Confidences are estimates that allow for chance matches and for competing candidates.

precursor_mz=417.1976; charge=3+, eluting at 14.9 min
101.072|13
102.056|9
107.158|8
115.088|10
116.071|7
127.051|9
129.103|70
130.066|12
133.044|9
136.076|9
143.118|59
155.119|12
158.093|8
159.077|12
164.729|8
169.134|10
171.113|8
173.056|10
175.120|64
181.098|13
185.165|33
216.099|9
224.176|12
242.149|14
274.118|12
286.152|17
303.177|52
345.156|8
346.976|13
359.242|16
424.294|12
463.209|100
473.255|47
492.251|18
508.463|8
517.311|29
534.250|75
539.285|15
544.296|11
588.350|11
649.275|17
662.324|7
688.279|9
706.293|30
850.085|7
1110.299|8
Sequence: KSWAAGDAC[+57.0215]QR, probability 99%
Molecular formula: C51H80N18O17S; Calculated mass: 1248.5670 Da; Precursor mass error: +3.2 ppm; Bond coverage: 7 of 10; Organism: Sordaria macrospora; Precursor neutral mass: 1248.571 Da; Order not fixed by the main ion series: K1-A4
Ion assignments:
  101.07 immonium Q
  133.04 immonium C(cam)
  158.09 y1-NH3
  173.06 int(GD)
  175.12 y1
  274.12 int(SW)
  286.15 y2-NH3
  303.18 y2
  345.16 int(SWA)
  463.21 y3
  473.26 b4
  534.25 y4
  544.30 b5
  649.28 y5
  688.28 y6-H2O
  706.29 y6

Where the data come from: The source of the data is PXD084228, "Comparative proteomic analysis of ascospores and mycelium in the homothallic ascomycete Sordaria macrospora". Derived from Sordaria macrospora. Sample conditions: genotype: wild type; medium: SWG medium. Proteins were cut into peptides with trypsin. Fragmentation: HCD; instrument: Q Exactive HF.